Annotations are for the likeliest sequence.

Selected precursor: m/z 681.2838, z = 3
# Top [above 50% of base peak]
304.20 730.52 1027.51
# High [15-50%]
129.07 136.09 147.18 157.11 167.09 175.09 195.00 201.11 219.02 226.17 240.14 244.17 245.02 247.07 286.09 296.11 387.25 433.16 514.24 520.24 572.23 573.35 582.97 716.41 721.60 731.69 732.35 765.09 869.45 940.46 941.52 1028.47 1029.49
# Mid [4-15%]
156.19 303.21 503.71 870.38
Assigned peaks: y1 +R (175.09) | y4 +SFY (572.23) | y5 +C(cam) (732.35) | y6 +H (869.45) | y7 +A (940.46) | y8 +S (1027.51) | y8++ (514.24) | y9++ +H (582.97) | b3 +MNG (303.21) | b14+++ (520.24) | y1-H2O (157.11) | y12-H3PO4++ (716.41) | b3-NH3 (286.09) | b14-H3PO4++ (730.52) | y13-H3PO4++ or y12++ (765.09) | imm(Y) (136.09) | y7 isotope (941.52) | y8 isotope (1028.47)
Rank 1: MNGLPS(ph)PTHSAHC(cam)SFYR (toss-up, 55%); or MNGLPSPT(ph)HSAHC(cam)SFYR (toss-up, 40%)

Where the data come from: The origin of the sample is Rattus norvegicus. Experimental condition: material: cortical neuron lysate; time: 7 days in vitro; extract: GST-14-3-3 epsilon pull-down. Peptides were produced with trypsin as the protease. Instrument = Orbitrap Fusion. MS2 resolution: low (0.5 m/z tolerance).